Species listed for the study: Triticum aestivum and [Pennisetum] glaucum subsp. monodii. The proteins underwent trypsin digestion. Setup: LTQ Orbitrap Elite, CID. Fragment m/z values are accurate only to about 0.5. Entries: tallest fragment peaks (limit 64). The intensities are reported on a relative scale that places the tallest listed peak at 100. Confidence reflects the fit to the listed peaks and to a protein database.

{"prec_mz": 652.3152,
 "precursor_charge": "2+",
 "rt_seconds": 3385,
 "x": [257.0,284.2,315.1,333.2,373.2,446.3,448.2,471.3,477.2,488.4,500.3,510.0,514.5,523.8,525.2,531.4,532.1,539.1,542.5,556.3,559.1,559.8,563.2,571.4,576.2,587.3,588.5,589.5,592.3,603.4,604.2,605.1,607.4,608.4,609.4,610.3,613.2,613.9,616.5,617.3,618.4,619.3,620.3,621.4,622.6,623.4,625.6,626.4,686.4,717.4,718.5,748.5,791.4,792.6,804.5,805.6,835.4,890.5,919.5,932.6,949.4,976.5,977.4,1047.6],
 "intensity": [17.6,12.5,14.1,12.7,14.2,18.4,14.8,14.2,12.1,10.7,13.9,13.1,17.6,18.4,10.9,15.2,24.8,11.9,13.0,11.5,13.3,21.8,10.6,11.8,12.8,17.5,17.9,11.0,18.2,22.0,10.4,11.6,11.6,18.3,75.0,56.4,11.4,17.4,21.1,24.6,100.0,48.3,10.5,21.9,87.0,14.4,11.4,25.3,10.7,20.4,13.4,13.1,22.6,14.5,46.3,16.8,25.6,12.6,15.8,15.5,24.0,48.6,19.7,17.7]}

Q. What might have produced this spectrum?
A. ANAAGDSVGDSLAR [0.99]

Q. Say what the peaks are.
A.
446.3,y4
500.3,b6
559.8,y12^2
587.3,b7
618.4,y6
619.3,y6 isotope
686.4,b8
717.4,y7
804.5,y8
805.6,y8 isotope
919.5,y9
976.5,y10
977.4,y10 isotope
1047.6,y11

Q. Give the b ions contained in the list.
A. b6, b7 and b8.

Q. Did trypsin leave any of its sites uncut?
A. Missed cleavages: none.

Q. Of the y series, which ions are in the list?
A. y4, y6, y7, y8, y9, y10, y11 and y12.

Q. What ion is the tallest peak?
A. At m/z 618.4 the ion is y6, which denotes the last 6 residues (GDSLAR), charge 1+.